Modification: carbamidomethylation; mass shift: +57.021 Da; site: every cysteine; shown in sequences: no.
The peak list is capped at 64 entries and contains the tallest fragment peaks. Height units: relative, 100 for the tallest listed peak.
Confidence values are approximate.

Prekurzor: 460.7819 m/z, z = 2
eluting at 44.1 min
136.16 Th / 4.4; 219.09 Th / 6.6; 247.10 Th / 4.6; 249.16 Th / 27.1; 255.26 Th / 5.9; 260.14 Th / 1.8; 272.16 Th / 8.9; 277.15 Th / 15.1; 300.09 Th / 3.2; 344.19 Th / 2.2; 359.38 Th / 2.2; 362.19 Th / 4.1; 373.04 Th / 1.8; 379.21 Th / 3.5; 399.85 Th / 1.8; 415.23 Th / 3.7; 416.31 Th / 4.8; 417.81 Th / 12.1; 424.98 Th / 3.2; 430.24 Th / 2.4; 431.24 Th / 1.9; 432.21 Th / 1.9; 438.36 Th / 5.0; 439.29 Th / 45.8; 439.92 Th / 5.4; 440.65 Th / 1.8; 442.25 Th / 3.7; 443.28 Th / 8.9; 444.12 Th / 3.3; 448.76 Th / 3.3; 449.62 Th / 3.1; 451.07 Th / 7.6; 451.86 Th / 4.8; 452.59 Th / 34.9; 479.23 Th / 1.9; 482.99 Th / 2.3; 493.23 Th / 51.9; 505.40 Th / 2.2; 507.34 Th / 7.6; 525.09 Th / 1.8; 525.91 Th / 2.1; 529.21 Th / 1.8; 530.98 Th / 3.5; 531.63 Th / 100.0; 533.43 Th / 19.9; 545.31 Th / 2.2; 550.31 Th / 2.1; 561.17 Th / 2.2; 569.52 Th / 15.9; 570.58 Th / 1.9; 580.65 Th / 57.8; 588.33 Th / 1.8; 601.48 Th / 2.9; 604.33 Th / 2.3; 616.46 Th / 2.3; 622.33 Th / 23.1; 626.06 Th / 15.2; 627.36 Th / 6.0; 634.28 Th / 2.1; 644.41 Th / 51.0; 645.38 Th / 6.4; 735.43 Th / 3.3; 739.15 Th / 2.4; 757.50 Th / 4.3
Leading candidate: YLGK(carb)GVLK (prob. 85%)
PTMs: carbamylation on K4
Chemical formula: C43H73N11O11
Calculated monoisotopic mass: 919.5491 Da
Share of listed intensity explained: 23%
Neutral mass: 919.549 Da
Order taken from the database: Y1-L2, G3-K4, V6-K8
Matched peaks: a2 249.16, b2 277.15, y3 359.38, y4 416.31, precursor-NH3(2+) 452.59, b4 505.40, b5-NH3 545.31, y6-NH3 627.36, y6 644.41, y6+i 645.38

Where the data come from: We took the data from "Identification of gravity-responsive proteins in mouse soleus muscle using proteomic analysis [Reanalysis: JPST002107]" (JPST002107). The analysed material came from Mus musculus. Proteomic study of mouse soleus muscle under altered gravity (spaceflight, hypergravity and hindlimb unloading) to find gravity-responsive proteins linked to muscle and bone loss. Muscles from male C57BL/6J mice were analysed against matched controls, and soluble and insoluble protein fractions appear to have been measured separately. For digestion, trypsin was used. Instrument of acquisition: LTQ Orbitrap Elite. Fragment masses are of low resolution, good to about 0.5 m/z.